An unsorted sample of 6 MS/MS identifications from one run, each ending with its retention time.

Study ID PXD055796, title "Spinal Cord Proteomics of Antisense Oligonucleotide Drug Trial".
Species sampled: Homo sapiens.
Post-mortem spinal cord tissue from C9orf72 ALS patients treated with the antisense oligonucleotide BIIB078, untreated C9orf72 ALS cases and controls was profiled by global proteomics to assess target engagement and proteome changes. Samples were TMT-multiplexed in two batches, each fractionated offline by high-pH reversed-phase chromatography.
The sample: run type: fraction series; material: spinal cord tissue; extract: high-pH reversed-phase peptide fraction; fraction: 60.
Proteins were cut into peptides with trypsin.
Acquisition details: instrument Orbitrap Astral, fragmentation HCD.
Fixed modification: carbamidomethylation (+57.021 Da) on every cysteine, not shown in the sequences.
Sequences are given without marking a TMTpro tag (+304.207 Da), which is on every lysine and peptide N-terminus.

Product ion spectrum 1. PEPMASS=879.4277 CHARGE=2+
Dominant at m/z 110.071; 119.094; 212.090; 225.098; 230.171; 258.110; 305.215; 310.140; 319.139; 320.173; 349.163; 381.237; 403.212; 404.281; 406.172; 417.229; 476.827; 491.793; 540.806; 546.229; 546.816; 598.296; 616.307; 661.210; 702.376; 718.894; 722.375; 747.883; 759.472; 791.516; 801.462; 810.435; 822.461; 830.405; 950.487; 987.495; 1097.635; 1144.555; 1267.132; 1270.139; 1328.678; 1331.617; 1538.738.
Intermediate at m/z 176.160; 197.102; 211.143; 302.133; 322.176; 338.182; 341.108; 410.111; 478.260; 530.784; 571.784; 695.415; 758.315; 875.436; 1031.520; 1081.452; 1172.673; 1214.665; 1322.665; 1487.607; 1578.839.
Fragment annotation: y(2) (319.139), y(3) (406.172), y(5) (616.307), b(1) (404.281), b(3) (695.415), b(4) (810.435), y(5)-H2O (598.296), b(6)-CH4SO (950.487), internal-LSH-H2O (320.173), internal-LSH (338.182), Imm-H (110.071), cleaved tag (305.215)
Peptide candidates:
- VYQDM(+15.99)GQPLSHY (confident)
Retention time: 4.3 min

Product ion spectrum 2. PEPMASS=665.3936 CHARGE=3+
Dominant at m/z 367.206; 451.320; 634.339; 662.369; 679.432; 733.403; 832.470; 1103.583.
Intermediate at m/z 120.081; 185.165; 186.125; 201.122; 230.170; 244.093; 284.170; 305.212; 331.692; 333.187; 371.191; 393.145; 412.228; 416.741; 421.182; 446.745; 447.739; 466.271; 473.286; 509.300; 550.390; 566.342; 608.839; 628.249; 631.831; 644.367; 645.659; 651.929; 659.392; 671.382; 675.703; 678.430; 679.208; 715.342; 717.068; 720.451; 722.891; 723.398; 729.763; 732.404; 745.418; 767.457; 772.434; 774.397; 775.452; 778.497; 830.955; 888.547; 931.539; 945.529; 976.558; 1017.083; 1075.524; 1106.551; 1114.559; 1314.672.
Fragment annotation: y(1) (451.320), y(2) (550.390), y(3) (679.432), y(4) (778.497), b(3) (634.339), b(4) (733.403), b(5) (832.470), b(6) (931.539), b(8) (1103.583), precursor-H2O^3 (659.392), internal-VVGD (371.191), cleaved tag (305.212)
Peptide candidates:
- AEEVVVGDLVEVK (confident)
Retention time: 11.5 min

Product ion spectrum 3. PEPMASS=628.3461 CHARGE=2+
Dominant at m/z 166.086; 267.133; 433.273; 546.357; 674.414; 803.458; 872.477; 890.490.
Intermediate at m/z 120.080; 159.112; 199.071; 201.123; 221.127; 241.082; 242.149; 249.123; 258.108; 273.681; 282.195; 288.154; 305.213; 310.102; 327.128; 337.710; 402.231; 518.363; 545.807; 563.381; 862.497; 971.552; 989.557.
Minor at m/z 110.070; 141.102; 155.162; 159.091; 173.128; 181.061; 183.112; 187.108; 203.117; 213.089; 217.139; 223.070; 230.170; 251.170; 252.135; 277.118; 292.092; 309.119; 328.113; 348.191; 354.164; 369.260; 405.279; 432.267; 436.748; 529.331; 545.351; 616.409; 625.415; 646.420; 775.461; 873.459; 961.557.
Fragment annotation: y(1) (166.086), y(2) (267.133), b(1) (433.273), b(2) (546.357), b(3) (674.414), b(4) (803.458), b(5) (890.490), b(6) (989.557), y(2)-H2O (249.123), y(3)-H2O (348.191), b(2)-NH3 (529.331), b(5)-H2O (872.477), b(5)-NH3 (873.459), b(6)-H2O (971.552), a(1) (405.279), a(2) (518.363), a(3) (646.420), a(4) (775.461), a(5) (862.497), a(6) (961.557), internal-SV-CO (159.112), internal-VT-CO (173.128), internal-VT-H2O (183.112), internal-SV (187.108), internal-VT (201.123), internal-IQ (242.149), internal-QE (258.108), internal-SVT (288.154), Imm-F (120.080), cleaved tag (305.213)
Peptide candidates:
- QIQESVTF (confident)
Retention time: 7.9 min

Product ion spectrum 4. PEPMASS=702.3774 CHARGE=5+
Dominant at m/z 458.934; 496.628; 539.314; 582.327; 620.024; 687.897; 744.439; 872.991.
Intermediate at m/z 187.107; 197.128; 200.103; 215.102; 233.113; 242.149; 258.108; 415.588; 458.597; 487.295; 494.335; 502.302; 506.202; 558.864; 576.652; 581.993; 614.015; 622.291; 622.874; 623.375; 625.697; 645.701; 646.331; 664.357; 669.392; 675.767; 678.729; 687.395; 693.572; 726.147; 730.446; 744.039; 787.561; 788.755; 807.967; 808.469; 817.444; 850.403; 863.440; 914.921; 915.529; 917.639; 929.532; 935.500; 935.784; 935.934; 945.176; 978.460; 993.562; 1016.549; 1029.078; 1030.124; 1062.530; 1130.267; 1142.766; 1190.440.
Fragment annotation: y(2) (233.113), b(3)^2 (494.335), b(5)^2 (623.375), b(6)^2 (687.897), b(6)^3 (458.934), b(7)^2 (744.439), b(7)^3 (496.628), b(8)^2 (808.469), b(8)^3 (539.314), b(9)^2 (872.991), b(9)^3 (582.327), b(10)^2 (929.532), b(10)^3 (620.024), b(11)^2 (993.562), b(12)^2 (1029.078), b(20)^3 (1016.549), y(2)-H2O (215.102), internal-QA (200.103), internal-IQ (242.149), internal-QE (258.108)
Peptide candidates:
- KLHEEEIQELQAQIQEQHVQIDVD (confident)
Retention time: 9.7 min

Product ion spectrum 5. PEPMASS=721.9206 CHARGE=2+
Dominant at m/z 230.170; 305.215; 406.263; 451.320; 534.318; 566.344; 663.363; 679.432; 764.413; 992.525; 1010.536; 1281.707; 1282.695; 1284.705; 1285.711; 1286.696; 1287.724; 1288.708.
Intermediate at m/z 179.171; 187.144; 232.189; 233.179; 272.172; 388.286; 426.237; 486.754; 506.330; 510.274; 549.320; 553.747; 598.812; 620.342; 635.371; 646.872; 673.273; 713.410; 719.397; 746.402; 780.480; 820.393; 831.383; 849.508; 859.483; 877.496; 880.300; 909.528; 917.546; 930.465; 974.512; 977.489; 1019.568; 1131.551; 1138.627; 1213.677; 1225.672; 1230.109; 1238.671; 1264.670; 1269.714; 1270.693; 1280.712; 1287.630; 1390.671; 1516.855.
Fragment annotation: y(1) (451.320), y(2) (566.344), y(3) (679.432), y(4) (780.480), y(5) (909.528), b(1) (406.263), b(2) (534.318), b(3) (663.363), b(4) (764.413), b(5) (877.496), b(6) (992.525), y(2)-NH3 (549.320), y(6)-H2O (1019.568), b(4)-H2O (746.402), b(5)-H2O (859.483), b(6)-H2O (974.512), a(2) (506.330), a(3) (635.371), precursor-NH3^2 (713.410), cleaved tag (305.215)
Peptide candidates:
- TQETIDK (confident)
Retention time: 2.3 min

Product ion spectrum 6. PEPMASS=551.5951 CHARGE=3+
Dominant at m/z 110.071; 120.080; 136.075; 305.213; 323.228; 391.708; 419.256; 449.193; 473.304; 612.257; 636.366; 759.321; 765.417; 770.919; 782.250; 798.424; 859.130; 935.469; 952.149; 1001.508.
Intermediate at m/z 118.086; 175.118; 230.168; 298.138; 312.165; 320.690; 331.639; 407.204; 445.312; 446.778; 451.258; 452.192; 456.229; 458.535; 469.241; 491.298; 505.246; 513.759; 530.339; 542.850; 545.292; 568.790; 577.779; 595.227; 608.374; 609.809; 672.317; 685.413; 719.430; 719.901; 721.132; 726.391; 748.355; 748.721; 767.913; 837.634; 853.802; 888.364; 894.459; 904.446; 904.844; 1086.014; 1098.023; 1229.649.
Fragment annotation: y(1) (175.118), y(3) (449.193), y(4) (612.257), y(5) (759.321), y(6) (888.364), b(2) (473.304), b(3) (636.366), b(4) (765.417), b(5) (894.459), y(4)-NH3 (595.227), a(2) (445.312), a(3) (608.374), Imm-F (120.080), Imm-Y (136.075), cleaved tag (305.213)
Peptide candidates:
- PAYEEFYNCR (confident)
Retention time: 5.1 min